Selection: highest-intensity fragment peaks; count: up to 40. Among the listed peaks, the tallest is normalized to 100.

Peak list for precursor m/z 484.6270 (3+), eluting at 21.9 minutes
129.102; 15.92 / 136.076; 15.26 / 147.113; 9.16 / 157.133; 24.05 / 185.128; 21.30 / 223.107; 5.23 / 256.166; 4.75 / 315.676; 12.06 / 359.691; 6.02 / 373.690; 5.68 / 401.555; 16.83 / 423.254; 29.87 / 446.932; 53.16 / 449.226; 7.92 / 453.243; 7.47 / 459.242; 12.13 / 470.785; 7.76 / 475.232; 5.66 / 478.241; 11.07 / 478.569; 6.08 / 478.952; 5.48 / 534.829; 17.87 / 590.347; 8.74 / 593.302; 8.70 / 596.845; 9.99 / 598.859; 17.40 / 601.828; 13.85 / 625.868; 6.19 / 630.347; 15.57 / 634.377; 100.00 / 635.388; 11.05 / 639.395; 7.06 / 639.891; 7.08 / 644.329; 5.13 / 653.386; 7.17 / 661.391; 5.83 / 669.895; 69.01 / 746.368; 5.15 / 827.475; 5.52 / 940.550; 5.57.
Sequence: LAAQKLAERPNIK
Conf.: 0.99
Formula: C64H114N20O18 | Precursor error: -1.9 ppm | Neutral mass: 1450.859 Da | Order taken from the database: A7-N11
What each peak is:
129.102; 15.92 "y(1)-H2O" / 136.076; 15.26 "unknown" / 147.113; 9.16 "y(1)" / 157.133; 24.05 "a(2)" / 185.128; 21.30 "b(2)" / 223.107; 5.23 "unknown" / 256.166; 4.75 "b(3)" / 315.676; 12.06 "unknown" / 359.691; 6.02 "unknown" / 373.690; 5.68 "unknown" / 401.555; 16.83 "unknown" / 423.254; 29.87 "y(11)^3" / 446.932; 53.16 "y(12)^3" / 449.226; 7.92 "unknown" / 453.243; 7.47 "unknown" / 459.242; 12.13 "unknown" / 470.785; 7.76 "y(8)^2" / 475.232; 5.66 "unknown" / 478.241; 11.07 "unknown" / 478.569; 6.08 "unknown" / 478.952; 5.48 "p-NH3^3" / 534.829; 17.87 "y(9)^2" / 590.347; 8.74 "y(10)-NH3^2" / 593.302; 8.70 "unknown" / 596.845; 9.99 "b(11)^2" / 598.859; 17.40 "y(10)^2" / 601.828; 13.85 "unknown" / 625.868; 6.19 "y(11)-NH3^2" / 630.347; 15.57 "unknown" / 634.377; 100.00 "y(11)^2" / 635.388; 11.05 "unknown" / 639.395; 7.06 "unknown" / 639.891; 7.08 "unknown" / 644.329; 5.13 "unknown" / 653.386; 7.17 "b(12)^2" / 661.391; 5.83 "unknown" / 669.895; 69.01 "y(12)^2" / 746.368; 5.15 "unknown" / 827.475; 5.52 "y(7)" / 940.550; 5.57 "y(8)".

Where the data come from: Conditions of this sample: run type: standard. The data were collected using HCD fragmentation. No biological sample was used; the peptides were synthesised.